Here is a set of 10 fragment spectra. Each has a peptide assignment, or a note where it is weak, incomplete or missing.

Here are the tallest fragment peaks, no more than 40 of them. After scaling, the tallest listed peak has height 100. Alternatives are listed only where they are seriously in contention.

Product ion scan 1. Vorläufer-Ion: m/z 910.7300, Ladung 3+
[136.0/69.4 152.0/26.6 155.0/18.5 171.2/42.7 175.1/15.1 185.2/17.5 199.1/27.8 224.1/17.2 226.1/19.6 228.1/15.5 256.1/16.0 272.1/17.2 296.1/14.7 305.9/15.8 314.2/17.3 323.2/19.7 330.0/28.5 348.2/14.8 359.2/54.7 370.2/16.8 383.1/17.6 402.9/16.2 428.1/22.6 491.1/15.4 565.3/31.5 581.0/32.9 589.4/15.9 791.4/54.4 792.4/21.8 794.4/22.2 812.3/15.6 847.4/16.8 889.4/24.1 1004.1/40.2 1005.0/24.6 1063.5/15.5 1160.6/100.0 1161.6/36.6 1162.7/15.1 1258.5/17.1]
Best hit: no peptide assigned

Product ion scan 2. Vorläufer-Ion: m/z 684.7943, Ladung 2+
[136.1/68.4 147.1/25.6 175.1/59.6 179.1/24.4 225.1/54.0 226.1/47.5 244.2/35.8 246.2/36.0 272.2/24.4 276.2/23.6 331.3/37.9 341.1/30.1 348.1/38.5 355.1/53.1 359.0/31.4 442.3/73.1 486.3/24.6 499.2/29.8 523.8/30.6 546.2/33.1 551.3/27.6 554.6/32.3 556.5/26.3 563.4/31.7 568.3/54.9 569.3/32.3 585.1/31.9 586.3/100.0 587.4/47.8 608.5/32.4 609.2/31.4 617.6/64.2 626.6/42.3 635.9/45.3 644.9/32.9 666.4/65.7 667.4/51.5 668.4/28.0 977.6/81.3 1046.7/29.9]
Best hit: no peptide assigned

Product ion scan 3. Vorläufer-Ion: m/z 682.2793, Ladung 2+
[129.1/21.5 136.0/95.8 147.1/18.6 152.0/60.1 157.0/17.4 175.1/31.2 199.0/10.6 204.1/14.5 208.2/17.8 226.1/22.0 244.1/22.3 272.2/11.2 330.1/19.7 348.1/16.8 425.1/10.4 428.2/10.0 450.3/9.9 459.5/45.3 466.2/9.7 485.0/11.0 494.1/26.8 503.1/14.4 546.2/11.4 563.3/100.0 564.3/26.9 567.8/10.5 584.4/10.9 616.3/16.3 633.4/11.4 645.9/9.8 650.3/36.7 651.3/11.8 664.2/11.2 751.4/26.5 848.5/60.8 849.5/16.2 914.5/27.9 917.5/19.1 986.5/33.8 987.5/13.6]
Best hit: SSSSS[+79.9663]PTSPGSFR (75%) / SS[+79.9663]SSSPTSPGSFR (5%) / S[+79.9663]SSSSPTSPGSFR (5%) / SSSS[+79.9663]SPTSPGSFR (5%)
Peaks accounted for for the leading candidate:
[129.1/21.5[?] 136.0/95.8[?] 147.1/18.6[a2] 152.0/60.1[?] 157.0/17.4[b2-H2O] 175.1/31.2[b2 or y1] 199.0/10.6[?] 204.1/14.5[?] 208.2/17.8[?] 226.1/22.0[?] 244.1/22.3[b3-H2O] 272.2/11.2[?] 330.1/19.7[?] 348.1/16.8[?] 425.1/10.4[?] 428.2/10.0[?] 450.3/9.9[?] 459.5/45.3[y9-H3PO4++] 466.2/9.7[y4] 485.0/11.0[?] 494.1/26.8[?] 503.1/14.4[?] 546.2/11.4[y11-H3PO4++ or y5-NH3] 563.3/100.0[y5] 564.3/26.9[y5 isotope] 567.8/10.5[?] 584.4/10.9[?] 616.3/16.3[b7-H3PO4] 633.4/11.4[?] 645.9/9.8[?] 650.3/36.7[y6] 651.3/11.8[y6 isotope] 664.2/11.2[?] 751.4/26.5[y7] 848.5/60.8[y8] 849.5/16.2[y8 isotope] 914.5/27.9[?] 917.5/19.1[y9-H3PO4] 986.5/33.8[?] 987.5/13.6[?]]

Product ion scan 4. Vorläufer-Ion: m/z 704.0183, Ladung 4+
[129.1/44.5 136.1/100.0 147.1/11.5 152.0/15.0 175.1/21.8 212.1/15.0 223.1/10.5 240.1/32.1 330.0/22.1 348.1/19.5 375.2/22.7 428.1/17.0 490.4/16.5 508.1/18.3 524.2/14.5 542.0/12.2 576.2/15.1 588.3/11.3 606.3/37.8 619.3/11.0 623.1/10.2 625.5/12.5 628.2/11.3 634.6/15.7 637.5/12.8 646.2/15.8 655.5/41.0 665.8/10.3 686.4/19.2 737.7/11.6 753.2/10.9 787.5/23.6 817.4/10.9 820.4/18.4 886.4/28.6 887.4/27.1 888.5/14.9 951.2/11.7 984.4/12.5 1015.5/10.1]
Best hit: none found

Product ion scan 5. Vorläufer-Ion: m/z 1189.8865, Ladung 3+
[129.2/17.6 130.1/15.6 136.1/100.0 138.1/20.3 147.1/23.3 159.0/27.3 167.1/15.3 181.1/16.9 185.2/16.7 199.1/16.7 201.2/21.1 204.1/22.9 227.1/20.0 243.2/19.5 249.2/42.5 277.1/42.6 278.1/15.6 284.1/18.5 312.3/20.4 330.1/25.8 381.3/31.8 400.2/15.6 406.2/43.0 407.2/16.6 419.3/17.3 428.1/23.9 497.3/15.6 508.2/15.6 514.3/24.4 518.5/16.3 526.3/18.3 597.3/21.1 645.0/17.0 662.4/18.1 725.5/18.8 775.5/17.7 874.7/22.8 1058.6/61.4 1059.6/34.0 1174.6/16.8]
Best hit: none found

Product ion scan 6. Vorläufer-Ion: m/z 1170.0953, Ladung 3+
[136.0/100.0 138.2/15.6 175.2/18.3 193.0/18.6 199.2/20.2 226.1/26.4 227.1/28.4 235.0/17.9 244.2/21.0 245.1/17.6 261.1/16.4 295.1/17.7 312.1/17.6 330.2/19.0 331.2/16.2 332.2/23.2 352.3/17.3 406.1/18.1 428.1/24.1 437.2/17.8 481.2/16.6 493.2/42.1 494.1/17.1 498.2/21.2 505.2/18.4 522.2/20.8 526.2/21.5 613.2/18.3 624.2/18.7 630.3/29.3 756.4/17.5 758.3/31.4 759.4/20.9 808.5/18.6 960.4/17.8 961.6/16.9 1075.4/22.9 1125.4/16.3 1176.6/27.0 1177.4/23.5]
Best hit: unidentified

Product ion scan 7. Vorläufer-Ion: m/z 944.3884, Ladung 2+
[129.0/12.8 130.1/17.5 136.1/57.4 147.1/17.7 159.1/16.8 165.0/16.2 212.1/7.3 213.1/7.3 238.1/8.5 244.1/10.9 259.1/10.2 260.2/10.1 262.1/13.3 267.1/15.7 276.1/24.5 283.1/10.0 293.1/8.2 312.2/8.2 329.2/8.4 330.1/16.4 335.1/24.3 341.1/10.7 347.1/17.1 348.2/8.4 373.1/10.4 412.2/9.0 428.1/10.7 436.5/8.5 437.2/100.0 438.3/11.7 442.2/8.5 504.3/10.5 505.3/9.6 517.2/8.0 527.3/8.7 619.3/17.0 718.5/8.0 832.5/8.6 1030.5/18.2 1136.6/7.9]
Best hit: M[+15.9949]QAESQS[+79.9663]PTNVDLEDK (85%) / M[+15.9949]QAES[+79.9663]QSPTNVDLEDK (15%)
Mass error: +0.9 ppm
Explained intensity: 36%
Backbone bonds with an ion: 9 of 15
Order not shown by the fragments: M1-Q2, E4-S7, P8-T9, L13-E14
Peaks accounted for for the leading candidate:
[129.0/12.8[y1-H2O] 130.1/17.5[y1-NH3] 136.1/57.4[?] 147.1/17.7[y1] 159.1/16.8[?] 165.0/16.2[?] 212.1/7.3[?] 213.1/7.3[?] 238.1/8.5[?] 244.1/10.9[y2-H2O] 259.1/10.2[b2-NH3] 260.2/10.1[?] 262.1/13.3[y2] 267.1/15.7[?] 276.1/24.5[b2] 283.1/10.0[?] 293.1/8.2[?] 312.2/8.2[?] 329.2/8.4[b3-H2O] 330.1/16.4[b3-NH3] 335.1/24.3[?] 341.1/10.7[?] 347.1/17.1[b3] 348.2/8.4[?] 373.1/10.4[y3-H2O] 412.2/9.0[?] 428.1/10.7[?] 436.5/8.5[?] 437.2/100.0[?] 438.3/11.7[?] 442.2/8.5[?] 504.3/10.5[y4] 505.3/9.6[?] 517.2/8.0[?] 527.3/8.7[?] 619.3/17.0[y5] 718.5/8.0[y6] 832.5/8.6[y7] 1030.5/18.2[y9] 1136.6/7.9[?]]

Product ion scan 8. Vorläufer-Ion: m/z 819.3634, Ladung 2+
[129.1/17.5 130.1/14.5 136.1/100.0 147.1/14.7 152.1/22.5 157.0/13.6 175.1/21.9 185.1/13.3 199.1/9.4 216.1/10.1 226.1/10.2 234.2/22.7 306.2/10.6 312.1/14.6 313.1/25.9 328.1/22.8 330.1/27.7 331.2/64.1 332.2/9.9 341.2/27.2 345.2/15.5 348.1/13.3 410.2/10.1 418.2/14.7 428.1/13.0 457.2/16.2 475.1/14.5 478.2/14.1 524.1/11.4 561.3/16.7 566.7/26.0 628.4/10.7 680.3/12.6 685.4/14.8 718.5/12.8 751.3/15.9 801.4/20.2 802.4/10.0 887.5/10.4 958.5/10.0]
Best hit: S[+79.9663]DPYHATTGPLSPSK (50%) / SDPY[+79.9663]HATTGPLSPSK (50%)
Peaks accounted for for the leading candidate:
[129.1/17.5[y1-H2O] 130.1/14.5[?] 136.1/100.0[immonium Y] 147.1/14.7[y1] 152.1/22.5[?] 157.0/13.6[?] 175.1/21.9[?] 185.1/13.3[b2-H3PO4] 199.1/9.4[?] 216.1/10.1[y2-H2O] 226.1/10.2[?] 234.2/22.7[y2] 306.2/10.6[?] 312.1/14.6[?] 313.1/25.9[?] 328.1/22.8[?] 330.1/27.7[?] 331.2/64.1[y3] 332.2/9.9[?] 341.2/27.2[?] 345.2/15.5[?] 348.1/13.3[?] 410.2/10.1[?] 418.2/14.7[y4] 428.1/13.0[b8-H3PO4++] 457.2/16.2[?] 475.1/14.5[?] 478.2/14.1[?] 524.1/11.4[?] 561.3/16.7[?] 566.7/26.0[?] 628.4/10.7[y6] 680.3/12.6[b5] 685.4/14.8[y7] 718.5/12.8[?] 751.3/15.9[b6] 801.4/20.2[?] 802.4/10.0[?] 887.5/10.4[y9] 958.5/10.0[y10]]

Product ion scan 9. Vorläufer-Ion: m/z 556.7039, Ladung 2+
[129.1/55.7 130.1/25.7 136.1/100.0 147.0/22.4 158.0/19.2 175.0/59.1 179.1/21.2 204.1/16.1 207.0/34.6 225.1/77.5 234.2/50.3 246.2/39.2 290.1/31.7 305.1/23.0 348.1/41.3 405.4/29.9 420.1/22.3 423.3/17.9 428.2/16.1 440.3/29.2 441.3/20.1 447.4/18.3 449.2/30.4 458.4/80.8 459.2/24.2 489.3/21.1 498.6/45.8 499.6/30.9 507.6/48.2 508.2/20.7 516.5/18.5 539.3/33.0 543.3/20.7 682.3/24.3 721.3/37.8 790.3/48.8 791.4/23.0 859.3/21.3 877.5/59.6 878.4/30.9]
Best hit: HSS[+79.9663]GSASEDR (85%) / HS[+79.9663]SGSASEDR (5%)
Mass error: +0.1 ppm
Explained intensity: 30%
Backbone bonds with an ion: 5 of 9
Order not shown by the fragments: H1-S2, S5-E8
Peaks accounted for for the leading candidate:
[129.1/55.7[?] 130.1/25.7[?] 136.1/100.0[?] 147.0/22.4[?] 158.0/19.2[y1-NH3] 175.0/59.1[y1] 179.1/21.2[?] 204.1/16.1[?] 207.0/34.6[b2-H2O] 225.1/77.5[b2] 234.2/50.3[?] 246.2/39.2[?] 290.1/31.7[y2] 305.1/23.0[?] 348.1/41.3[?] 405.4/29.9[?] 420.1/22.3[?] 423.3/17.9[?] 428.2/16.1[?] 440.3/29.2[?] 441.3/20.1[?] 447.4/18.3[?] 449.2/30.4[b4] 458.4/80.8[?] 459.2/24.2[?] 489.3/21.1[?] 498.6/45.8[?] 499.6/30.9[?] 507.6/48.2[p-H3PO4++] 508.2/20.7[?] 516.5/18.5[?] 539.3/33.0[?] 543.3/20.7[?] 682.3/24.3[?] 721.3/37.8[y7] 790.3/48.8[y8-H3PO4] 791.4/23.0[y8-H3PO4 isotope] 859.3/21.3[?] 877.5/59.6[?] 878.4/30.9[?]]

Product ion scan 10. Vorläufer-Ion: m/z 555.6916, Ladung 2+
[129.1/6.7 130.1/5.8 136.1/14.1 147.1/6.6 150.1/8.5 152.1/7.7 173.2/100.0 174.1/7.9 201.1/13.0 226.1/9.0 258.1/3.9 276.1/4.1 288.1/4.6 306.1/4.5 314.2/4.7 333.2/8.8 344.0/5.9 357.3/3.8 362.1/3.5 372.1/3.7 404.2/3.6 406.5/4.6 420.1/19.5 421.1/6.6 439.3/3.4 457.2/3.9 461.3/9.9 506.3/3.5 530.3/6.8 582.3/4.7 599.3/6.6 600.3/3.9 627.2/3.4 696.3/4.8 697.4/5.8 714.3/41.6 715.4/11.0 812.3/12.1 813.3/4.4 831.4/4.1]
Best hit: SLDS[+79.9663]S[+79.9663]GAGEK (98%)
Mass error: +0.7 ppm
Explained intensity: 49%
Backbone bonds with an ion: 6 of 9
Order not shown by the fragments: S1-L2, D3-S5
Peaks accounted for:
[129.1/6.7[y1-H2O] 130.1/5.8[?] 136.1/14.1[?] 147.1/6.6[y1] 150.1/8.5[?] 152.1/7.7[?] 173.2/100.0[a2] 174.1/7.9[?] 201.1/13.0[b2] 226.1/9.0[?] 258.1/3.9[y2-H2O] 276.1/4.1[y2] 288.1/4.6[a3] 306.1/4.5[?] 314.2/4.7[?] 333.2/8.8[y3] 344.0/5.9[?] 357.3/3.8[?] 362.1/3.5[?] 372.1/3.7[?] 404.2/3.6[y4] 406.5/4.6[?] 420.1/19.5[?] 421.1/6.6[?] 439.3/3.4[?] 457.2/3.9[?] 461.3/9.9[y5] 506.3/3.5[?] 530.3/6.8[y6-H3PO4] 582.3/4.7[?] 599.3/6.6[?] 600.3/3.9[?] 627.2/3.4[?] 696.3/4.8[?] 697.4/5.8[y7-H3PO4] 714.3/41.6[?] 715.4/11.0[?] 812.3/12.1[y8-H3PO4] 813.3/4.4[y8-H3PO4 isotope] 831.4/4.1[?]]

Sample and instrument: Sample origin: Mus musculus. Acquisition instrument: Orbitrap Fusion Lumos. The fragment scans are low resolution (about ±0.5 m/z).